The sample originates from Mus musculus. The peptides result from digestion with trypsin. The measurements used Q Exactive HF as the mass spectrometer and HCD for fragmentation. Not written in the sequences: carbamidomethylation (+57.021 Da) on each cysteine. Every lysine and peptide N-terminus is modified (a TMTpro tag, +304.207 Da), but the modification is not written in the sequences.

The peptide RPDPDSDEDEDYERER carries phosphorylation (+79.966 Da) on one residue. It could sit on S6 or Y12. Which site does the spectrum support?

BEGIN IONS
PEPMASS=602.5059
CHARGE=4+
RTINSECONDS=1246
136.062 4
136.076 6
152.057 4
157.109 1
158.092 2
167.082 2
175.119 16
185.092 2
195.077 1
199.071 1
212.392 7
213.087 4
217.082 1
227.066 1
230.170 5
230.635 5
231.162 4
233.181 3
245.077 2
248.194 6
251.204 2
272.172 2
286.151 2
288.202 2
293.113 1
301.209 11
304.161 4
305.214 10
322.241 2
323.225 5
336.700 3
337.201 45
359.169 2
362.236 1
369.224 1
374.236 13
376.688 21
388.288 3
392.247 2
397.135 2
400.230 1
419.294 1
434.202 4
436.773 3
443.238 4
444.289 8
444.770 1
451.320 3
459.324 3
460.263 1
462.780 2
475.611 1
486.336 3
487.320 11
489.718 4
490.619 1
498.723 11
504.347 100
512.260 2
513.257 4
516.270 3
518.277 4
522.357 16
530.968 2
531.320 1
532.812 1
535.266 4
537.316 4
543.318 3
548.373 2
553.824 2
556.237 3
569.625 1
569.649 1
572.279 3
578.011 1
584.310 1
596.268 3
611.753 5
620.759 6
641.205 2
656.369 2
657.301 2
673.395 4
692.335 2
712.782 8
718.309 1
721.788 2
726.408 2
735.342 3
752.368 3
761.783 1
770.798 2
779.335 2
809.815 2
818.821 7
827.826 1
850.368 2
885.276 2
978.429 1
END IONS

Fits S6, not Y12: y5 2+ at 376.688, y7 2+ at 498.723 and y9 2+ at 620.759. S6 is the site: RPDPDS[+79.9663]DEDEDYERER.

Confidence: secure
Explained peaks:
136.076	imm Y
157.109	y1-H2O
158.092	y1-NH3
175.119	y1
230.635	y3 2+
231.162	b1 2+
286.151	y2-H2O
304.161	y2
305.214	intact tag
337.201	b3 2+
376.688	y5 2+
434.202	y6 2+
443.238	b5 2+
460.263	y3
489.718	y7-H2O 2+
498.723	y7 2+
535.266	b7-H3PO4 2+
556.237	y8 2+
572.279	y4-NH3
578.011	prec-H3PO4 4+
611.753	y9-H2O 2+
620.759	y9 2+
656.369	b3-NH3
657.301	b9-H3PO4 2+
673.395	b3
712.782	y11-H3PO4 2+
735.342	y5-NH3
752.368	y5
779.335	b11-H3PO4 2+
818.821	y13-H3PO4 2+
850.368	y6-NH3
978.429	y7-H2O